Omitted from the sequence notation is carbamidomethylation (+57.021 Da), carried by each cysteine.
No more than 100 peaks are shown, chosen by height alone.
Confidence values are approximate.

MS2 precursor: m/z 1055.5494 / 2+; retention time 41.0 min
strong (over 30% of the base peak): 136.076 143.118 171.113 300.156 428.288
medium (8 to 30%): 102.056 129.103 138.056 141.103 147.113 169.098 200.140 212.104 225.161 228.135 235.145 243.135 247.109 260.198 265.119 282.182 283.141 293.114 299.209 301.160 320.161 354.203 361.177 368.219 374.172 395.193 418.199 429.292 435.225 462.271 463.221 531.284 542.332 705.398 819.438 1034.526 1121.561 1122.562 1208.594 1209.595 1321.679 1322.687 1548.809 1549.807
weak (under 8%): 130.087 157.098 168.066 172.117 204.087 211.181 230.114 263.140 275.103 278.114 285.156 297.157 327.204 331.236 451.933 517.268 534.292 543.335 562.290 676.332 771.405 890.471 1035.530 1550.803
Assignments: 147.113 y1+, 260.198 y2+, 331.236 y3+, 428.288 y4+, 542.332 y5+, 705.398 y6+, 819.438 y7+, 890.471 y8+, 1034.526 y10+, 1121.561 y11+, 1208.594 y12+, 1548.809 y16+, 171.113 b2+, 300.156 b3+, 463.221 b4+, 562.290 b5+, 129.103 y1-H2O+, 130.087 y1-NH3+, 143.118 a2+, 435.225 a4+, 534.292 a5+, 141.103 internal PA-CO, 157.098 internal VG, 169.098 internal PA, 212.104 internal NP, 235.145 internal YV-CO, 243.135 internal LE, 263.140 internal YV, 265.119 internal EY-CO, 275.103 internal EY-H2O, 278.114 internal NY, 282.182 internal PAL, 283.141 internal NPA, 293.114 internal EY, 320.161 internal YVG, 102.056 immonium E, 136.076 immonium Y, 172.117 b2+ isotope, 301.160 b3+ isotope, 429.292 y4+ isotope, 543.335 y5+ isotope, 1035.530 y10+ isotope, 1122.562 y11+ isotope, 1209.595 y12+ isotope, 1549.807 y16+ isotope, 1550.803 y16+ 2nd isotope
Possible sequences:
1. GLEYVGVIASSGSANYNPALK: likely
2. GLEYVGVAISSGSANYNPALK: unlikely
Neutral mass: 2109.084 Da

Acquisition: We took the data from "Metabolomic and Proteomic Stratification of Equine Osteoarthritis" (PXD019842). The material is from Equus caballus. Sample conditions: material: synovial fluid; extract: native (no depletion). Cleavage enzyme: trypsin. Instrument for these spectra: Q Exactive.